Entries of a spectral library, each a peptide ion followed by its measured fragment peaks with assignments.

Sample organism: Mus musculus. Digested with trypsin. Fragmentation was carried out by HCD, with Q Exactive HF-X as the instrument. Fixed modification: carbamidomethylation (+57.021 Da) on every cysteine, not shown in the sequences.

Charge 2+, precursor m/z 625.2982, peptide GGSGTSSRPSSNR
110.071;1|112.051;3|112.087;8 immonium R-17|113.071;2|115.050;2 b2|115.086;2|129.102;3|129.114;2 immonium R
136.062;2|145.061;1 internal GS|156.316;6|156.332;4|156.442;3|158.092;3 y1-17|175.119;34 y1|202.083;9 b3
225.099;1|228.098;1|241.093;4 b4-18|248.600;1|259.103;3 b4|272.135;4 y2-17|289.161;3 y2|303.913;6
303.956;2|314.146;5|315.132;2|324.129;3|342.141;9 b5-18|358.693;1 y6^2|360.153;3 b5|376.193;3 y3
402.211;3 y7^2|411.161;2|429.172;4 b6-18|437.213;1 y8-17^2|445.730;3 y8^2|472.212;1 b11-18^2|487.732;2 y9-17^2|498.188;2
524.761;4 y10^2|538.251;2|542.256;3|543.253;6 y5-17|550.760;3|559.764;4 y11-17^2|560.278;54 y5|560.377;3
562.296;3|568.276;2 y11^2|568.778;2 y11^2+i|580.770;2|586.270;3|593.280;2|594.286;6|595.281;4
598.775;6|599.273;9|599.767;2|601.286;8|603.287;18|605.506;3|605.704;7|605.907;3
606.110;2|607.287;10|607.780;22|609.791;3|610.291;23|615.790;2|616.293;78 prec-18^2|616.787;100 prec-17^2
616.906;2|662.323;3 a8|673.294;5 b8-17|690.317;25 b8|699.354;6 y6-17|702.102;2|713.863;2|718.384;2
786.386;11 y7-17|855.413;2|856.390;4 b10-18|873.416;22 y8-17|948.442;3|961.431;4 b11|974.453;5|975.470;3
978.467;3|979.441;2|997.686;2|1031.480;4 y10-17|1047.485;4 a12|1075.480;23 b12|1076.468;9|1093.487;10
Conf.: secure